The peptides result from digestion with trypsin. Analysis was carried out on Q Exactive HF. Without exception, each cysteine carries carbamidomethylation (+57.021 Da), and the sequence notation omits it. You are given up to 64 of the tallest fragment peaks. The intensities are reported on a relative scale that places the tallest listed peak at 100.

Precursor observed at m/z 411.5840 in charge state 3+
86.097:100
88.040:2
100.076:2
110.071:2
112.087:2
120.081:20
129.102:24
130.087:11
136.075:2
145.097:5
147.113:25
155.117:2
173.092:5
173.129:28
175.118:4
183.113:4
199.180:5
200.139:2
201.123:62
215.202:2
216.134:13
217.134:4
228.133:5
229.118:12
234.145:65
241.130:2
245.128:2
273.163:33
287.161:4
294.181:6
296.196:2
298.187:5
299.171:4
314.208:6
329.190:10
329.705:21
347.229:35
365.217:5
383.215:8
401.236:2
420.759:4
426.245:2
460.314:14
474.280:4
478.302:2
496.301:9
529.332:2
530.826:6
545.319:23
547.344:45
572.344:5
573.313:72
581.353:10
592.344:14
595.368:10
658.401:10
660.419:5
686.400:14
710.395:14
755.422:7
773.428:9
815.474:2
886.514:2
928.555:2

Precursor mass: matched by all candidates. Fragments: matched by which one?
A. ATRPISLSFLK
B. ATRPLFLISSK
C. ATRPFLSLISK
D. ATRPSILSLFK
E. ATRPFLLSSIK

Selected: C, ATRPFLSLISK. Matched fragment ions of the b and y series: 6 for A, 9 for B, 15 for C, 7 for D and 13 for E.

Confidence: 0.99
Interpreted peaks:
imm. L/I 86.097
imm. R-NH3 112.087
imm. F 120.081
y1-H2O 129.102
y1-NH3 130.087
a2 145.097
y1 147.113
b2 173.092
LS-CO internal 173.129
LS-H2O internal 183.113
LS internal 201.123
y2-H2O 216.134
PF-CO internal 217.134
y2 234.145
PF internal 245.128
b5^2 287.161
LSL-H2O internal 296.196
LSL internal 314.208
b3 329.190
y3 347.229
SLIS internal 401.236
b4 426.245
y4 460.314
y5-H2O 529.332
y9^2 530.826
a5 545.319
y5 547.344
y10-H2O^2 572.344
b5 573.313
y10^2 581.353
a6 658.401
b6 686.400
b7-H2O 755.422
b7 773.428
b8 886.514